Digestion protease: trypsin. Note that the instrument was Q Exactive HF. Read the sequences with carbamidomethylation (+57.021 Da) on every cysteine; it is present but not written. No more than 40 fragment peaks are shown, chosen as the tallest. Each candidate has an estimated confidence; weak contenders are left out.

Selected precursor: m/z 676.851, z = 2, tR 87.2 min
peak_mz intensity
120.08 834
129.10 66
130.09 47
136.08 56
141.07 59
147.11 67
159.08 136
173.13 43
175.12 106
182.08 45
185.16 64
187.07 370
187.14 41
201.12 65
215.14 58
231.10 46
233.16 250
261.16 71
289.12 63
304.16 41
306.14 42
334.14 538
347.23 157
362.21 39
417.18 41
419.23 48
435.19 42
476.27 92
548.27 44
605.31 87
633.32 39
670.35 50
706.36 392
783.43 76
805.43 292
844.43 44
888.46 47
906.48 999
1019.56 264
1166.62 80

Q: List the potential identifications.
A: {"GEFITVTEESLK": "high, 99%"}

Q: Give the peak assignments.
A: 147.11 y1, 347.23 y3, 476.27 y4, 605.31 y5, 706.36 y6, 805.43 y7, 906.48 y8, 1019.56 y9, 1166.62 y10, 187.07 b2, 334.14 b3, 548.27 b5, 129.10 y1-18, 130.09 y1-17, 888.46 y8-18, 159.08 a2, 306.14 a3, 173.13 TV-28 internal, 187.14 IT-28 internal, 201.12 TV internal, 215.14 IT internal, 231.10 TE internal, 233.16 FI-28 internal, 261.16 FI internal, 362.21 FIT internal, 120.08 immonium F

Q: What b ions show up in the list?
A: b2, b3 and b5.

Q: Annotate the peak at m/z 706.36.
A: mz=706.36; ion=y6; description=the last 6 residues (TEESLK), charge 1+

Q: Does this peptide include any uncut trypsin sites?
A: Count: 0.